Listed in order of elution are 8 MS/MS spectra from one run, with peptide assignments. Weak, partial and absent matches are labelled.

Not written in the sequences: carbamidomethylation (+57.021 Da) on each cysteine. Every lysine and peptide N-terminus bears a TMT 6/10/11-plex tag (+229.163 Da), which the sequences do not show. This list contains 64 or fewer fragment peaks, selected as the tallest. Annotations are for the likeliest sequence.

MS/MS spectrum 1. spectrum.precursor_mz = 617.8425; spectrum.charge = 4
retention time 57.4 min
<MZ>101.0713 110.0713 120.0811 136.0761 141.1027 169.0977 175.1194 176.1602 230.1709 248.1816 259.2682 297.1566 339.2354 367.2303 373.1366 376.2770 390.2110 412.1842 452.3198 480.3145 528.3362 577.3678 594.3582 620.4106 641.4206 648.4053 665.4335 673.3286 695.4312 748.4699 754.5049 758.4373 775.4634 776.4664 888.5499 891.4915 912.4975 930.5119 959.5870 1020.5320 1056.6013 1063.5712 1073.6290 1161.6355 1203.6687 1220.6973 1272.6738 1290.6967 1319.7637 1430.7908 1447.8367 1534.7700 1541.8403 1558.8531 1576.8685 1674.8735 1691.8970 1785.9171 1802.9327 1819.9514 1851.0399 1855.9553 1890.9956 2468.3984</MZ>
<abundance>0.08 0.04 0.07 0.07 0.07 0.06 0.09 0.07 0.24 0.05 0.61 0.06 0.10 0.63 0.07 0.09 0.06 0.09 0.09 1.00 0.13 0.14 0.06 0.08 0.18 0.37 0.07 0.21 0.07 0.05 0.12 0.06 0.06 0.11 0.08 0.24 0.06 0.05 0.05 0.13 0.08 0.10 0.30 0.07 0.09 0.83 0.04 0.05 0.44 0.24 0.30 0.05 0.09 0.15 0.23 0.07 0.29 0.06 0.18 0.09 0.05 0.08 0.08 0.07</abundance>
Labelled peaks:
* 101.0713 = Q immonium
* 110.0713 = H immonium
* 120.0811 = F immonium
* 141.1027 = internal-PA-28
* 169.0977 = internal-PA
* 175.1194 = y1
* 230.1709 = cleaved tag
* 297.1566 = internal-PAQ
* 339.2354 = a1
* 367.2303 = b1
* 373.1366 = internal-QDE
* 412.1842 = internal-PAQD
* 452.3198 = a2
* 480.3145 = b2
* 577.3678 = b3
* 620.4106 = a4
* 648.4053 = b4
* 748.4699 = a5
* 775.4634 = y4
* 776.4664 = b5
* 888.5499 = y5
* 891.4915 = b6
* 959.5870 = y6
* 1020.5320 = b7
* 1056.6013 = y7-17
* 1073.6290 = y7
* 1203.6687 = y8-17
* 1220.6973 = y8
* 1319.7637 = y9
* 1430.7908 = y10-17
* 1447.8367 = y10
* 1558.8531 = y11-18
* 1576.8685 = y11
* 1674.8735 = b13-18
* 1691.8970 = y12
* 1802.9327 = y13-17
* 1819.9514 = y13
* 1890.9956 = y14
Sequence: HLPAQDEQVFNAIKNER selected as M+1
Conf.: almost certain
Share of listed intensity explained: 74%
Source protein: Serine hydroxymethyltransferase (glyA, P39148)
Precursor neutral mass: 2467.341 Da (M+1 peak)

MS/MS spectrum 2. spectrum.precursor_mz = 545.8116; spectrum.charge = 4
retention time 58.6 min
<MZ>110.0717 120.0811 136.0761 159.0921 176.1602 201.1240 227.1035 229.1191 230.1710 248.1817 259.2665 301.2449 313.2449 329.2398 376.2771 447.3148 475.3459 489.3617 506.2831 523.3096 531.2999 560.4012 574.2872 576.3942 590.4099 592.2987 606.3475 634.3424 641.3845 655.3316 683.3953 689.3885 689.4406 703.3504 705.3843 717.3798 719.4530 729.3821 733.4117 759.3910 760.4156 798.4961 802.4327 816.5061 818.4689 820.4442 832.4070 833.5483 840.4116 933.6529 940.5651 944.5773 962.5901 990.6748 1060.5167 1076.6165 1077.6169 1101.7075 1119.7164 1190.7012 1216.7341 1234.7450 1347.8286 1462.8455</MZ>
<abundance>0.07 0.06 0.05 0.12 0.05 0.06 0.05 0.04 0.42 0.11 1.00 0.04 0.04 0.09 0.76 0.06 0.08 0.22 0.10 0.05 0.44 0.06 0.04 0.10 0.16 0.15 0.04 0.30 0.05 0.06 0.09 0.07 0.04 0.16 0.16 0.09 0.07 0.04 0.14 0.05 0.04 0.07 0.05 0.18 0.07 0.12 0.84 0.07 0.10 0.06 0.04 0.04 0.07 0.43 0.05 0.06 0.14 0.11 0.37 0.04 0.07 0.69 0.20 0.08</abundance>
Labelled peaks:
* 159.0921 = W immonium
* 201.1240 = internal-TV
* 229.1191 = internal-DL
* 230.1710 = cleaved tag
* 301.2449 = a1
* 329.2398 = b1
* 376.2771 = y1
* 475.3459 = y2
* 531.2999 = b3
* 576.3942 = y3
* 689.3885 = a4
* 717.3798 = b4
* 802.4327 = b10^2
* 832.4070 = b5
* 933.6529 = y4
* 990.6748 = y5
* 1060.5167 = b7
* 1101.7075 = y6-18
* 1119.7164 = y6
* 1216.7341 = y7-18
* 1234.7450 = y7
* 1347.8286 = y8
* 1462.8455 = y9
Sequence: VSDWDLDEGKTVK selected as M+1
Conf.: almost certain
Share of listed intensity explained: 54%
Source protein: Putative efflux system component YhbJ (yhbJ, O31593)
Precursor neutral mass: 2179.217 Da (M+1 peak)

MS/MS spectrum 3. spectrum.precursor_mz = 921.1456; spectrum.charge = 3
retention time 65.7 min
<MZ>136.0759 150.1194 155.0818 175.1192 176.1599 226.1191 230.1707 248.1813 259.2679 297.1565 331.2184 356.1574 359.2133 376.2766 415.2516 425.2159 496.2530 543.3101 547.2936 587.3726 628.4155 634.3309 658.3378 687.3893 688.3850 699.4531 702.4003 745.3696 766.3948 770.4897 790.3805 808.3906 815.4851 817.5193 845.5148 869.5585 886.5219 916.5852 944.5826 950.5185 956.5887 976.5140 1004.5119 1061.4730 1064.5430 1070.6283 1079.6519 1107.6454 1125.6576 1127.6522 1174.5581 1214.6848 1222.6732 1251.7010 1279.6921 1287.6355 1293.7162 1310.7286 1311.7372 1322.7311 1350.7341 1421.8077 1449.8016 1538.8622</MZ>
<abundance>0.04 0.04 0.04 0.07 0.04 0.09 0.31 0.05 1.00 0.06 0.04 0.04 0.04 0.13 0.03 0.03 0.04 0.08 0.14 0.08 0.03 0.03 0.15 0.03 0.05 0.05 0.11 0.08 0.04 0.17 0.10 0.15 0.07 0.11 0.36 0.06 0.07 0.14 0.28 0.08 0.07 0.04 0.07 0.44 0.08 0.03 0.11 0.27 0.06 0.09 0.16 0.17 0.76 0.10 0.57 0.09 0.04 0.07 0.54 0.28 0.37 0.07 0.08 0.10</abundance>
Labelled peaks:
* 230.1707 = cleaved tag
* 376.2766 = y1
* 415.2516 = b2
* 543.3101 = b3
* 587.3726 = y3-64
* 658.3378 = b4
* 702.4003 = y4-64
* 745.3696 = b5
* 766.3948 = y4
* 815.4851 = y5-64
* 886.5219 = y6-64
* 950.5185 = y6
* 1061.4730 = b8
* 1174.5581 = b9
* 1287.6355 = b10
* 1310.7286 = y11-64
* 1311.7372 = y11-64+i
Sequence: ANQN(deam)SSNDLLVPGAAQAIDQM(ox)K selected as M+1
Conf.: more likely than not
Precursor neutral mass: 2760.415 Da (M+1 peak)

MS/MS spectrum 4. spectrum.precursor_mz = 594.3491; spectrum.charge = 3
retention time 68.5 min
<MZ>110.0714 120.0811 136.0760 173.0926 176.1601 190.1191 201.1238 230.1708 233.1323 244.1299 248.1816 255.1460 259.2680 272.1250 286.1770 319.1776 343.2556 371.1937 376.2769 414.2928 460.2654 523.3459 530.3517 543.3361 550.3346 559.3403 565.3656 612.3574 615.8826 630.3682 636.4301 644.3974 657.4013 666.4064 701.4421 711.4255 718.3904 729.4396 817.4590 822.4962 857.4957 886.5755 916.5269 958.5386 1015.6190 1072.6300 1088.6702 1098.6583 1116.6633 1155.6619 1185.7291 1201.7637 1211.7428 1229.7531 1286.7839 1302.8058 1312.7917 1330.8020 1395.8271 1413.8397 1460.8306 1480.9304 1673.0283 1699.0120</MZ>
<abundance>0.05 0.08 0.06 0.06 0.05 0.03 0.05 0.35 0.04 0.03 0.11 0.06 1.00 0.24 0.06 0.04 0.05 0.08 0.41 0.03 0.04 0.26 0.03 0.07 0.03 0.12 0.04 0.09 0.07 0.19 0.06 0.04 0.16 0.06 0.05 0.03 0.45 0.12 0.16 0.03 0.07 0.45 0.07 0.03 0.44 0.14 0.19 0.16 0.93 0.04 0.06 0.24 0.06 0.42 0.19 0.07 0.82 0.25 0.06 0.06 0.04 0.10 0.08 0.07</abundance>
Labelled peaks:
* 120.0811 = F immonium
* 230.1708 = cleaved tag
* 343.2556 = b1
* 376.2769 = y1
* 414.2928 = b2
* 523.3459 = y2
* 543.3361 = b3
* 612.3574 = b4-18
* 630.3682 = b4
* 636.4301 = y3
* 701.4421 = a5
* 711.4255 = b5-18
* 729.4396 = b5
* 822.4962 = y5
* 857.4957 = b6
* 958.5386 = b7
Sequence: LAESVQTGEIFK selected as M+1
Conf.: almost certain
Share of listed intensity explained: 19%
Source protein: HTH-type transcriptional repressor GbsR (gbsR, P71015)
Precursor neutral mass: 1780.025 Da (M+1 peak)

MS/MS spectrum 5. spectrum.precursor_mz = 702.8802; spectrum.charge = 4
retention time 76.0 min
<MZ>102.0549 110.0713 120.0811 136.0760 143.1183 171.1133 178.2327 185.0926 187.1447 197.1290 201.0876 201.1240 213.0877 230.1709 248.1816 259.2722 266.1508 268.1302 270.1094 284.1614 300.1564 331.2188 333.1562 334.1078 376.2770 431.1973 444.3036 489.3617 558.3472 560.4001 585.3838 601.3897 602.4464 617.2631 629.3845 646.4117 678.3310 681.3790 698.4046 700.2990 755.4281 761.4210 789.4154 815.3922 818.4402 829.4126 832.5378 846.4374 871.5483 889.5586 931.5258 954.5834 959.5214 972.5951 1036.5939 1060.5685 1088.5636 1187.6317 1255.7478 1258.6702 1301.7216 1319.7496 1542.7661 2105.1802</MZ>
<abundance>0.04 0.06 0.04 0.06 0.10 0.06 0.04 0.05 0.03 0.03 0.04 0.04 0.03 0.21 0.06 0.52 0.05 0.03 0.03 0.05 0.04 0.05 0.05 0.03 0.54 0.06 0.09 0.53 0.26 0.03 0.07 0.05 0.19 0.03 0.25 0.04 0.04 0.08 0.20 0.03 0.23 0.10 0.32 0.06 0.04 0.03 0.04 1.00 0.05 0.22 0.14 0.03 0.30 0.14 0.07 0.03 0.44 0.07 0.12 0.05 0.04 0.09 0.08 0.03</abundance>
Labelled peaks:
* 102.0549 = E immonium
* 143.1183 = internal-GI-28
* 171.1133 = internal-GI
* 185.0926 = internal-PS
* 201.0876 = internal-AE
* 230.1709 = cleaved tag
* 266.1508 = internal-PSV-18
* 284.1614 = internal-PSV
* 300.1564 = internal-GIE
* 331.2188 = b1
* 334.1078 = internal-M(ox)GE
* 376.2770 = y1
* 431.1973 = internal-PSVM(ox)
* 444.3036 = b2
* 489.3617 = y2
* 558.3472 = b3
* 601.3897 = a4
* 602.4464 = y3
* 617.2631 = internal-PSVM(ox)GE
* 629.3845 = b4
* 761.4210 = a5
* 789.4154 = b5
* 818.4402 = a6
* 829.4126 = b6-17
* 832.5378 = y5
* 846.4374 = b6
* 871.5483 = y6-18
* 889.5586 = y6
* 931.5258 = a7
* 959.5214 = b7
* 972.5951 = y7-64
* 1036.5939 = y7
* 1060.5685 = a8
* 1088.5636 = b8
* 1187.6317 = b9
* 1255.7478 = y10-64
* 1258.6702 = b10
* 1319.7496 = y10
Sequence: TLNACGIEVAETPSVM(ox)GETLIK selected as M+1
Conf.: almost certain
Share of listed intensity explained: 75%
Source protein: Succinate--CoA ligase [ADP-forming] subunit alpha (sucD, P80865)
Precursor neutral mass: 2807.492 Da (M+1 peak)

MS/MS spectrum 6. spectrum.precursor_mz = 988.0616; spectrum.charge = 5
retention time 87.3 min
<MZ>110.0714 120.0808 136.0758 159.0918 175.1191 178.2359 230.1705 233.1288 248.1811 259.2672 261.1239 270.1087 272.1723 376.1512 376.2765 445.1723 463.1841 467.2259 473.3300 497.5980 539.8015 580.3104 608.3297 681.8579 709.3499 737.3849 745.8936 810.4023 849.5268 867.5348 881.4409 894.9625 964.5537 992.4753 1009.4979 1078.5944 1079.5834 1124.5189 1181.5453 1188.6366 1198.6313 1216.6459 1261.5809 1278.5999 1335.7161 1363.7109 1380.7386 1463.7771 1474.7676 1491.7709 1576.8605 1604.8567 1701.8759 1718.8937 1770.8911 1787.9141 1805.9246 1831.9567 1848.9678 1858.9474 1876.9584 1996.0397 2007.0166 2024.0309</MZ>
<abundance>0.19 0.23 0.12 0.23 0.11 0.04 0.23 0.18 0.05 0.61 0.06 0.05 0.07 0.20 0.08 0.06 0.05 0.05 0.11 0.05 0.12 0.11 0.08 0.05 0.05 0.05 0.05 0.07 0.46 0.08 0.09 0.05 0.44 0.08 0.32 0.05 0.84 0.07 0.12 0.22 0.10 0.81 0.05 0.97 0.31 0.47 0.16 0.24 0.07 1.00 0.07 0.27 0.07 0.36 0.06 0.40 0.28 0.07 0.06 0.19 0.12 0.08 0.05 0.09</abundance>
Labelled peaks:
* 110.0714 = H immonium
* 120.0808 = F immonium
* 136.0758 = Y immonium
* 159.0918 = W immonium
* 175.1191 = y1
* 230.1705 = cleaved tag
* 233.1288 = internal-PY-28
* 261.1239 = internal-PY
* 270.1087 = internal-PGD
* 376.1512 = internal-PYD
* 463.1841 = internal-PYDS
* 467.2259 = y3
* 580.3104 = y4
* 709.3499 = y5
* 737.3849 = b8-18^2
* 810.4023 = y6
* 849.5268 = b3
* 881.4409 = y7
* 894.9625 = b11-17^2
* 964.5537 = b4
* 992.4753 = y8-17
* 1009.4979 = y8
* 1079.5834 = b5
* 1124.5189 = y9
* 1181.5453 = y10
* 1198.6313 = b6-18
* 1216.6459 = b6
* 1261.5809 = y11-17
* 1278.5999 = y11
* 1335.7161 = a7
* 1363.7109 = b7
* 1463.7771 = a8
* 1491.7709 = b8
* 1576.8605 = a9
* 1604.8567 = b9
* 1701.8759 = b10-17
* 1718.8937 = b10
* 1787.9141 = b11-18
* 1805.9246 = b11
* 1848.9678 = a12
* 1858.9474 = b12-18
* 1876.9584 = b12
* 1996.0397 = a13
* 2007.0166 = b13-17
* 2024.0309 = b13
Sequence: FKDN(deam)DHFQLNSAFPYDSWGELSAYDNHPGDQATELYER
Conf.: almost certain
Precursor mass error: -0.3 ppm
Share of listed intensity explained: 83%
Source protein: Uncharacterized protein YteA (yteA, P42408)
Precursor neutral mass: 4935.272 Da

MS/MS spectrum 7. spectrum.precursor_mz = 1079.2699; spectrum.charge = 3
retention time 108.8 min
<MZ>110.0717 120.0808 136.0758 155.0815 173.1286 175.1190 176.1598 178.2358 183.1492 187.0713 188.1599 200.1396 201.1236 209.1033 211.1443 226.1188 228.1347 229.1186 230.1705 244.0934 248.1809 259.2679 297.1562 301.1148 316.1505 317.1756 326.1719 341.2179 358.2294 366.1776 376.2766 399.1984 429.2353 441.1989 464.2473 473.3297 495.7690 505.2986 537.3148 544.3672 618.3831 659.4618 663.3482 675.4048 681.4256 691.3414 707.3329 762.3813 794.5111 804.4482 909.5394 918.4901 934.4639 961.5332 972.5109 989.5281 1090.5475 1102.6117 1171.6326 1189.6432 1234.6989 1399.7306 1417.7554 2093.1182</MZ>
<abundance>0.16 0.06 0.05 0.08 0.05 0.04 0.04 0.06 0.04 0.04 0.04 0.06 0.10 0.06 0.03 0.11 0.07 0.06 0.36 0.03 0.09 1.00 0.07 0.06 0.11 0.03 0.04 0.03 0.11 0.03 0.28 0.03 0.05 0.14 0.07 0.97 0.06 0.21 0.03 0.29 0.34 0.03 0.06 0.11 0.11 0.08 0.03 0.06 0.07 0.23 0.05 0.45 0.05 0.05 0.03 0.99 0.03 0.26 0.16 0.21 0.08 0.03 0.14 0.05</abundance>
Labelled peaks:
* 110.0717 = H immonium
* 120.0808 = F immonium
* 173.1286 = internal-LS-28
* 183.1492 = internal-PL-28
* 187.0713 = internal-GE
* 200.1396 = internal-IN-28
* 201.1236 = internal-LS
* 209.1033 = internal-HA
* 211.1443 = internal-PL
* 228.1347 = internal-IN
* 229.1186 = internal-ID
* 230.1705 = cleaved tag
* 244.0934 = internal-EN
* 301.1148 = internal-GEN
* 316.1505 = internal-SID
* 326.1719 = internal-PLD
* 341.2179 = y4^2
* 358.2294 = b1
* 366.1776 = internal-DLH
* 376.2766 = y1
* 429.2353 = internal-LSID
* 441.1989 = internal-PLDD
* 473.3297 = y2
* 505.2986 = b2
* 544.3672 = y3
* 618.3831 = b3
* 675.4048 = b4
* 681.4256 = y4
* 691.3414 = internal-PLDDLH
* 794.5111 = y5
* 804.4482 = b5
* 909.5394 = y6
* 918.4901 = b6
* 961.5332 = a7
* 989.5281 = b7
* 1102.6117 = b8
* 1171.6326 = b9-18
* 1189.6432 = b9
* 1234.6989 = y9
* 1417.7554 = b11
Sequence: QFIGENALSIDLINIEPLDDLHAPK selected as M+2
Conf.: highly likely
Share of listed intensity explained: 76%
Source protein: Arginine decarboxylase (speA, P21885)
Precursor neutral mass: 3234.788 Da (M+2 peak)

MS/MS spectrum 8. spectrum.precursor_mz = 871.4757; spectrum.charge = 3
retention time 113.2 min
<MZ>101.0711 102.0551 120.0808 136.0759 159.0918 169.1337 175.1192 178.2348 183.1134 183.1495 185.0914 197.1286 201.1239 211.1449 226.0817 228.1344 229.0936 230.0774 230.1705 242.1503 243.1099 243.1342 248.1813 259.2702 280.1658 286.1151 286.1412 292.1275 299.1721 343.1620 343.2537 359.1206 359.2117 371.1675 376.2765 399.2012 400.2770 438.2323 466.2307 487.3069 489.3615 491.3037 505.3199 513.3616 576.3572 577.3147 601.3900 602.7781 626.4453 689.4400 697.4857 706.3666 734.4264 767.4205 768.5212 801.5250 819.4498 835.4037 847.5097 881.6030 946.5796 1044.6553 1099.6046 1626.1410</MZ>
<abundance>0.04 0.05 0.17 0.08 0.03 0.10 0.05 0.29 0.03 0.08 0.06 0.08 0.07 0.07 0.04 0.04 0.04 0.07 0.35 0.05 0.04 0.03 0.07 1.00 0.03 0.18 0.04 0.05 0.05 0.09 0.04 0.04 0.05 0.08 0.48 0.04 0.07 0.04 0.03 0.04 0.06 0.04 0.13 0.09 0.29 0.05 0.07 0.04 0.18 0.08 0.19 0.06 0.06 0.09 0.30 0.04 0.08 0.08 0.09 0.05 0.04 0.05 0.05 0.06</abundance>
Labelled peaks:
* 102.0551 = E immonium
* 120.0808 = F immonium
* 230.1705 = cleaved tag
* 359.1206 = internal-EDN
* 376.2765 = y1
* 400.2770 = b2
* 491.3037 = y2
* 513.3616 = b3
* 626.4453 = b4
* 697.4857 = b5
* 767.4205 = y4
* 768.5212 = b6
* 881.6030 = b7
Sequence: GLLLAAIEDNDPVFFFEDK selected as M+1
Conf.: highly likely
Share of listed intensity explained: 32%
Source protein: Acetoin:2,6-dichlorophenolindophenol oxidoreductase subunit beta (acoB, O34591)
Precursor neutral mass: 2611.405 Da (M+1 peak)

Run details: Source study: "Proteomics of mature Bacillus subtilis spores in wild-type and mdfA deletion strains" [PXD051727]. The sample was sourced from Bacillus subtilis PY79. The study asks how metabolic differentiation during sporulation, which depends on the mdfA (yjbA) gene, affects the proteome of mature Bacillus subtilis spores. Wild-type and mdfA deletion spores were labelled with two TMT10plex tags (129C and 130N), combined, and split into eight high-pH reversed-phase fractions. Sample details: strain: PY79; material: mature spores; extract: high pH reversed-phase peptide fraction; fraction: 4. The proteins had been digested by trypsin. MS instrument: Orbitrap Fusion.